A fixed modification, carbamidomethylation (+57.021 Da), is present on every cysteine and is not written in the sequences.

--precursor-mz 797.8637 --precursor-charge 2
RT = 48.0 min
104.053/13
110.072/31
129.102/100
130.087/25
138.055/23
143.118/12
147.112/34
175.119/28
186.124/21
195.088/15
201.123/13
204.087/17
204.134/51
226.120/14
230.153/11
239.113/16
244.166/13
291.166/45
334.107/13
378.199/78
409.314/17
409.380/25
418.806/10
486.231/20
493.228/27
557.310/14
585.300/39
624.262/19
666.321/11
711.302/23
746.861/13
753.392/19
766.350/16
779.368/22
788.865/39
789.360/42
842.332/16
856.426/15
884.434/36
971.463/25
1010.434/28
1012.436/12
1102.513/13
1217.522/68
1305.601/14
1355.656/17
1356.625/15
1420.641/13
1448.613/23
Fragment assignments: y1-H2O at 129.102, y4 at 378.199, b11 at 1217.522, y2 at 204.134, y3 at 291.166, prec-NH3^2 at 789.360, prec-H2O^2 at 788.865, b5 at 585.300, b8 at 884.434, y1 at 147.112, y10 at 1010.434, y5 at 493.228, y1-NH3 at 130.087, b9 at 971.463, b14 at 1448.613, y7 at 711.302, y2-H2O at 186.124, b9^2 at 486.231, b7 at 753.392, y6 at 624.262, y8 at 842.332, b10 at 1102.513, int(SMD) at 334.107, immonium M at 104.053, a2 at 143.118
Candidate: LGREEPAMSMDSSGK (99%)
Modified residues: none
Formula: C63H107N19O25S2
Monoisotopic mass: 1593.7127 Da
Cleavages seen: 9 of 14
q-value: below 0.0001
From protein: Beta'-coat protein (DPMN_161735, A0A9D4IRD0)
Residues whose order the peaks leave open: L1-E5, P6-A7

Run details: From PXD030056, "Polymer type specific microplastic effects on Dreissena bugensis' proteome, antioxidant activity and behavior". Species of origin: Dreissena rostriformis bugensis. For digestion, trypsin was used. Measured on Q Exactive HF-X.